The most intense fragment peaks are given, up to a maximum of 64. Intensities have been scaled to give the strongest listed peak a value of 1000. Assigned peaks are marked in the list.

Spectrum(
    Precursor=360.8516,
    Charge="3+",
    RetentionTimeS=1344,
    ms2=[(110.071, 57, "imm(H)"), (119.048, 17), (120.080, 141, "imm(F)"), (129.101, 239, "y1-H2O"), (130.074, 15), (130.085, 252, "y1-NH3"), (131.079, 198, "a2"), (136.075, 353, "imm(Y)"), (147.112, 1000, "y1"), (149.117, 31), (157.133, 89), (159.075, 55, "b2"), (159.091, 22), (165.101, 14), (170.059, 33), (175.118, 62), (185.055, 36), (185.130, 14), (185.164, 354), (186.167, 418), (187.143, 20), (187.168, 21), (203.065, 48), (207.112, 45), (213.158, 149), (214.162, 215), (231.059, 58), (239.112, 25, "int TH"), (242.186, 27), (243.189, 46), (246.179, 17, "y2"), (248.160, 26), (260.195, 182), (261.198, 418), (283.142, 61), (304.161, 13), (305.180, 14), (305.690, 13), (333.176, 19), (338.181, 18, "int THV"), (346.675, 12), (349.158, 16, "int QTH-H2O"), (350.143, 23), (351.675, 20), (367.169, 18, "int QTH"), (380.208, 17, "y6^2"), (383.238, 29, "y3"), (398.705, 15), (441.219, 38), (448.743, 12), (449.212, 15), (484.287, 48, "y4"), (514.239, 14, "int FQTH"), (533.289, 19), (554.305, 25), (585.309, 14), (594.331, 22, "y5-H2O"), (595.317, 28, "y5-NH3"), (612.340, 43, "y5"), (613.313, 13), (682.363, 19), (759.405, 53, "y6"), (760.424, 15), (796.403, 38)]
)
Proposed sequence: SAYFQTHVK (very high, 99%)
Monoisotopic mass: 1079.5400 Da
Precursor mass error: -6.5 ppm
Organism: Homo sapiens
Measured neutral mass: 1079.533 Da

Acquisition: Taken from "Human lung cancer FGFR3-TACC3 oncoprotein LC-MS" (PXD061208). Sample origin: Homo sapiens. Conditions of this sample: strain: A549; material: cell lysate immunoprecipitate; extract: anti-FLAG immunoprecipitation. The enzyme used for digestion was trypsin. Note that the data were acquired on Orbitrap Exploris 480 with HCD fragmentation.